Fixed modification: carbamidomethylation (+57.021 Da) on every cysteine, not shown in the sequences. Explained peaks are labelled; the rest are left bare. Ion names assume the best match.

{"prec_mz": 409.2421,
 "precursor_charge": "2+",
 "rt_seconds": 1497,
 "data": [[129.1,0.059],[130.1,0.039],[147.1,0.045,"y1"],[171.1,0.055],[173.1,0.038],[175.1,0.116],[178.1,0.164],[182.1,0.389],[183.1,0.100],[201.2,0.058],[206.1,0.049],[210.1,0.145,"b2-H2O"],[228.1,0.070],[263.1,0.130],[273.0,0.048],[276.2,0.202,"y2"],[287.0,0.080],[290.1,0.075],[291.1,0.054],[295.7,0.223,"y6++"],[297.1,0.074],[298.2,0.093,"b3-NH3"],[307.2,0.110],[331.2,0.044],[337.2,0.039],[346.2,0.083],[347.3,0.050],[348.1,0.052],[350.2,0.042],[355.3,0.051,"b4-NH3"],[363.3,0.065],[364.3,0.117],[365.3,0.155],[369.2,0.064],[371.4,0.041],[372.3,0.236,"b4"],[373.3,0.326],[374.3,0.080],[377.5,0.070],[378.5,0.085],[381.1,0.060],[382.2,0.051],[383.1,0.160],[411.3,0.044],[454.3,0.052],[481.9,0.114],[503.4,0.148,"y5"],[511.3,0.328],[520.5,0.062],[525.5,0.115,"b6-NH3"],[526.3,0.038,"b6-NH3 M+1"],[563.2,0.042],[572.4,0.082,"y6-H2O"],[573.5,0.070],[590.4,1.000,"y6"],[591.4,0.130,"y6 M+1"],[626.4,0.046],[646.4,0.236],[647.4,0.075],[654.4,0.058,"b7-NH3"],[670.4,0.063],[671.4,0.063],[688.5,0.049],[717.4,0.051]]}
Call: KVSGLGEK, near certain
Modified residues: none
Chemical formula: C35H64N10O12
Precursor error: -1.1 ppm
Explained intensity: 36%
Bonds covered: 5 of 7
Taxon: Homo sapiens
Termini: one end was not made by the enzyme

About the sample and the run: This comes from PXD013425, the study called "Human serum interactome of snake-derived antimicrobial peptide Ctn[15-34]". organism=Homo sapiens. Sample conditions: material: serum; extract: affinity purification. Protein digestion was performed with trypsin. Fragmentation: CID; instrument: LTQ Orbitrap Velos. The fragment scans are low resolution (about ±0.5 m/z).